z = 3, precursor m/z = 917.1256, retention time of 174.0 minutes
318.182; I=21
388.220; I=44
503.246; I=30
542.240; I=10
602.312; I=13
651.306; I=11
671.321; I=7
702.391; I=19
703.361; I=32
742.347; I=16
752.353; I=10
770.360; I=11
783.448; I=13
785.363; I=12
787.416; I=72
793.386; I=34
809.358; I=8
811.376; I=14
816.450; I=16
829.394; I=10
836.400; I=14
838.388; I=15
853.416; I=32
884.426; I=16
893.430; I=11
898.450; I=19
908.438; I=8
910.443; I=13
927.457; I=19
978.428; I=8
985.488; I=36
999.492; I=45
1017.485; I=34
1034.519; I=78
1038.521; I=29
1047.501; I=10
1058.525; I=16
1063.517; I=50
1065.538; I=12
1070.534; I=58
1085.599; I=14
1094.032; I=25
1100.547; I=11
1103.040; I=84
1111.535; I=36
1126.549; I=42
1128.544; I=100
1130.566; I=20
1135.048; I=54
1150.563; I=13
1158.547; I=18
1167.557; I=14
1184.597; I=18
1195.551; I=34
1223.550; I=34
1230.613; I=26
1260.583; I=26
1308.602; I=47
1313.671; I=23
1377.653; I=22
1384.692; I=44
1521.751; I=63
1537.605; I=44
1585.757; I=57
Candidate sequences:
1. FGIVEGLM(+15.99)TTVHAM(+15.99)TANQLTVDGPSK: 90%
Mods: oxidation on M8 and oxidation on M14
Chemical formula: C118H193N31O40S2
Theoretical neutral mass: 2748.3463 Da
Mass error: +3.2 ppm
Matched intensity: 27%
Bonds covered: 12 of 25
Observed mass: 2748.355 Da
Order taken from the database: F1-I3, V4-L7, M8-T9, H12-A13, T15-Q18, G23-K26
Assignments:
b3 318.182
y4 388.220
y5 503.246
y6 602.312
y7 703.361
y15++ 793.386
y8 816.450
y17-H2O++ 884.426
y17++ 893.430
y19-CH4SO++ 985.488
y19++ 1017.485
b10-H2O 1047.501
b10 1065.538
y21-NH3++ 1094.032
y22-NH3++ 1158.547
y12 1230.613
y13-CH4SO 1313.671
y13 1377.653
y15 1585.757

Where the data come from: Organisms in this study: Homo sapiens and Toxoplasma gondii RH. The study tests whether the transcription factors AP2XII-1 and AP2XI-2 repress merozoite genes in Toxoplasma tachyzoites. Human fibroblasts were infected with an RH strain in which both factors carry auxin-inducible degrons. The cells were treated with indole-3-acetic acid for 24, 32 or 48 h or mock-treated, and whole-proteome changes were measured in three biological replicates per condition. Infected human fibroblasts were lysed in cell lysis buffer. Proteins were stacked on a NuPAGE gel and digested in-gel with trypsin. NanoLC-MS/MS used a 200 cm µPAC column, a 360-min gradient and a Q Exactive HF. The sample: strain: RH AP2XII-1 mAID / AP2XI-2 mAID; material: infected human foreskin fibroblast cells; genotype: AP2XII-1 and AP2XI-2 conditional double knockdown (auxin-inducible degron); treatment: indole-3-acetic acid (AP2 depletion); time: 48 h; medium: DMEM with 10% fetal bovine serum. The proteins had been digested by trypsin. For these measurements the instrument was Q Exactive HF.